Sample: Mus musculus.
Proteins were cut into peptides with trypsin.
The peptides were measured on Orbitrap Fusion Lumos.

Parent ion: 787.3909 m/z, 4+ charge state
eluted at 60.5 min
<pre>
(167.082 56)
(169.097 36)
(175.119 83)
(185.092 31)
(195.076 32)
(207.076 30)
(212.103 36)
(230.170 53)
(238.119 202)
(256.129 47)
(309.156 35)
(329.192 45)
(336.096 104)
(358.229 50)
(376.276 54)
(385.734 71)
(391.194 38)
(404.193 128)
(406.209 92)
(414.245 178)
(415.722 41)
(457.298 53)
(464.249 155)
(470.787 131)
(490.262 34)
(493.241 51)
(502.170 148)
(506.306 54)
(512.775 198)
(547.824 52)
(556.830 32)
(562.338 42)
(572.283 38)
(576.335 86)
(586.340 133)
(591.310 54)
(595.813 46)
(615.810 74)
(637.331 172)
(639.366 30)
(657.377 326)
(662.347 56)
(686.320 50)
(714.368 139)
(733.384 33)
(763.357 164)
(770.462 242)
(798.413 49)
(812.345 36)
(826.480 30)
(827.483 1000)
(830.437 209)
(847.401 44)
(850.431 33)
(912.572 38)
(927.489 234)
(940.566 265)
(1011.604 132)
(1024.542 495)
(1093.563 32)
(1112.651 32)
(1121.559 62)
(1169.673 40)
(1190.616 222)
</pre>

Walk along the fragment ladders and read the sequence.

The uncharged mass of the precursor at m/z 787.3909 (4+) is 3145.534 Da.

We read the y series from the C-terminus, starting from water plus a proton (19.018):
y1 175.119: +156.101 = R
y3 391.194: +216.075 = possibly D + T, or E + S
y4 490.262: +99.068 = V
y5 591.310: +101.048 = T
y6 662.347: +71.037 = A
y7 733.384: +71.037 = A
y8 830.437: +97.053 = P
y9 927.489: +97.052 = P
y10 1024.542: +97.053 = P
End of the y ladder to MH+: 2122.00 = unidentified residues

With a proton (1.007) as the starting point, the b ladder from the N-terminus reads:
b1 358.229: +357.222 = Q with the terminal +229.16
b2 457.298: +99.069 = V
b3 586.340: +129.042 = E
b4 657.377: +71.037 = A
b5 770.462: +113.085 = L/I
b6 827.483: +57.021 = G
b7 940.566: +113.083 = L/I
b8 1011.604: +71.038 = A
b9 1112.651: +101.047 = T
b10 1169.673: +57.022 = G

Across the two ladders, b 1169.673 to the complement of y 1024.542: 953.33 = unidentified residues

What the steps support is [TMT6plex]-QVEALGLATG[953.33]PPPAATV[216.075]R; they leave the rest open. Each L may be isoleucine.

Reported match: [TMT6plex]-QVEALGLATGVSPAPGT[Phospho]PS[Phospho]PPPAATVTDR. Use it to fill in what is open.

953.33 Da is VSPAPGT[Phospho]PS[Phospho], whose residues add up to 953.330.
216.075 Da is TD, whose residues add up to 216.075.
Total: 3145.530 Da calculated, 3145.534 Da from the precursor.

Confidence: 99%
Peaks accounted for:
| m/z | ion |
|---|---|
| 175.119 | y1+ |
| 391.194 | y3+ |
| 490.262 | y4+ |
| 591.310 | y5+ |
| 662.347 | y6+ |
| 733.384 | y7+ |
| 830.437 | y8+ |
| 415.722 | y8++ |
| 927.489 | y9+ |
| 464.249 | y9++ |
| 1024.542 | y10+ |
| 512.775 | y10++ |
| 812.345 | y15++ |
| 358.229 | b1+ |
| 457.298 | b2+ |
| 586.340 | b3+ |
| 657.377 | b4+ |
| 770.462 | b5+ |
| 827.483 | b6+ |
| 940.566 | b7+ |
| 1011.604 | b8+ |
| 1112.651 | b9+ |
| 1169.673 | b10+ |
| 1093.563 | y11-H3PO4+ |
| 1190.616 | y12-H3PO4+ |
| 595.813 | y12-H3PO4++ |
| 686.320 | y13-H3PO4++ |
| 763.357 | y15-H3PO4++ |
| 847.401 | y17-H3PO4++ |
| 639.366 | b4-H2O+ |
| 912.572 | a7+ |
| 167.082 | SP-H2O internal |
| 169.097 | PA internal |
| 185.092 | SP internal |
| 238.119 | SPA-H2O internal |
| 256.129 | SPA internal |
| 336.096 | PGT[Phospho] internal |
| 230.170 | cleaved tag |